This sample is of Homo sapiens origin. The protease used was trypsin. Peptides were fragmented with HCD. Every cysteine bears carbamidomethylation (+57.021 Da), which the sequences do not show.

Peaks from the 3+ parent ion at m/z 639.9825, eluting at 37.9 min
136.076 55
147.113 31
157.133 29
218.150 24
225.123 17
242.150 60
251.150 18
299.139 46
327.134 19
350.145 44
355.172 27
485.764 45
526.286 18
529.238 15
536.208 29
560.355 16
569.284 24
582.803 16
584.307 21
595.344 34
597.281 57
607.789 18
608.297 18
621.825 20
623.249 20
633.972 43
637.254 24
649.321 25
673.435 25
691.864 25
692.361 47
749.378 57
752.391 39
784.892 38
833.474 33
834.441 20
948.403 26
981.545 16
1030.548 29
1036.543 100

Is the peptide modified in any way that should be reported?
Yes, it has cyclisation to pyroglutamate on the N-terminus.

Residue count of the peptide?
It has 17 residues.

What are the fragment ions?
y1 +K (147.113); y5 (560.355); y6 +L (673.435); y7 +C (833.474); y8++ +H (485.764); y12++ (691.864); y13++ +D (749.378); y14++ +A (784.892); y15+++ +H (569.284); b3 +[Gln->pyro-Glu]-QTH (350.145); b5 +AD (536.208); b6 +T (637.254); b9 +PVD (948.403); b11++ +HC (623.249); y10-NH3++ (584.307); prec-H2O+++ (633.972)

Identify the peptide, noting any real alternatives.
[Gln->pyro-Glu]-QTHADTPVDHCLSGIRK
Confidence in the match: 99%